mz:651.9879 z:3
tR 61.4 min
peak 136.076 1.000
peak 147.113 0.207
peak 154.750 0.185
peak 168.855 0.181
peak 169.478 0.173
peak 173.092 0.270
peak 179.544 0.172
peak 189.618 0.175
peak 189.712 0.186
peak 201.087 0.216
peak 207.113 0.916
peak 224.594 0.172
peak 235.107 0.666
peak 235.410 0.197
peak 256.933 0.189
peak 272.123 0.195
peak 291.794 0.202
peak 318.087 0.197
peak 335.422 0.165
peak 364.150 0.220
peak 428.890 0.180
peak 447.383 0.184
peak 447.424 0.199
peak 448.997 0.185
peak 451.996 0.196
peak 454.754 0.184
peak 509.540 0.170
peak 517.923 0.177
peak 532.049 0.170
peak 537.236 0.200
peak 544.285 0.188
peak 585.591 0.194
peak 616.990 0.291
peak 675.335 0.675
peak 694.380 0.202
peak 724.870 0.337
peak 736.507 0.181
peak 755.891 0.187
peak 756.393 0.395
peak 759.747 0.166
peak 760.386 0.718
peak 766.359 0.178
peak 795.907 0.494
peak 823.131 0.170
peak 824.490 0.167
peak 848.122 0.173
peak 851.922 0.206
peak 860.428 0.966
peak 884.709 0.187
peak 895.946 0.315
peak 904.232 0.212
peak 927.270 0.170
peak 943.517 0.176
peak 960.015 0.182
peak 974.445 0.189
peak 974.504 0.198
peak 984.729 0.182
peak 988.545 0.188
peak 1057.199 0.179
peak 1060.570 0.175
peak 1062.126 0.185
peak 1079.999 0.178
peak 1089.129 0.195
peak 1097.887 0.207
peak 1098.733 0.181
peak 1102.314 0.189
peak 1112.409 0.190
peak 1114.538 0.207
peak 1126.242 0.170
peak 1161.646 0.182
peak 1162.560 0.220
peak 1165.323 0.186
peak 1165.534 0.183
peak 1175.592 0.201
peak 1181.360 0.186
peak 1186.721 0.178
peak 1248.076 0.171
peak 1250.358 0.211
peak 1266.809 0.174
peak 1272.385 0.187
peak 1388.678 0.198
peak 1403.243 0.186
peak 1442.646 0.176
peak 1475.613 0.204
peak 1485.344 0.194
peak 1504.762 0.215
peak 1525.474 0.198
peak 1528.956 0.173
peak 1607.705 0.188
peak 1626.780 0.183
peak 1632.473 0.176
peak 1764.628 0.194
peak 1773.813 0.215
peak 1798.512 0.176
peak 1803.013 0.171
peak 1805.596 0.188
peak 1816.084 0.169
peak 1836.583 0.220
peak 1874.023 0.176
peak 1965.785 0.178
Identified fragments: y_1 +K 147.11; y_9 1060.57; y_10 +D 1175.59; y_12^2 +SS 675.34; y_13^2 +V 724.87; y_14^2 +A 760.39; y_15^2 +A 795.91; y_16^2 +E 860.43; y_17^2 +A 895.95; b_2 +YA 235.11; b_3 +E 364.15; a_2 207.11; int. AEA 272.12; imm. Y 136.08
Candidate: YAEAAVSSDDKALM(+15.99)EPLK
Posterior probability: 99%
Not ruled out: none
PTMs: oxidation on M14; Explained intensity: 30%; Source protein: 30S ribosomal protein 3, chloroplastic (CHLRE_02g083950v5, A8I8A3); Position in protein: 151-168; Taxon: Chlamydomonas reinhardtii; Order not shown by the fragments: D10-L17

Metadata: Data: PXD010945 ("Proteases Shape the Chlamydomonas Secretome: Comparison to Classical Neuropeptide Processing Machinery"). Origin (species): Chlamydomonas reinhardtii. Sample conditions: material: soluble secretome of mating gametes; extract: SDS-PAGE gel slice, tryptic digest. Protease for the digest: trypsin. Acquisition instrument: Orbitrap Fusion.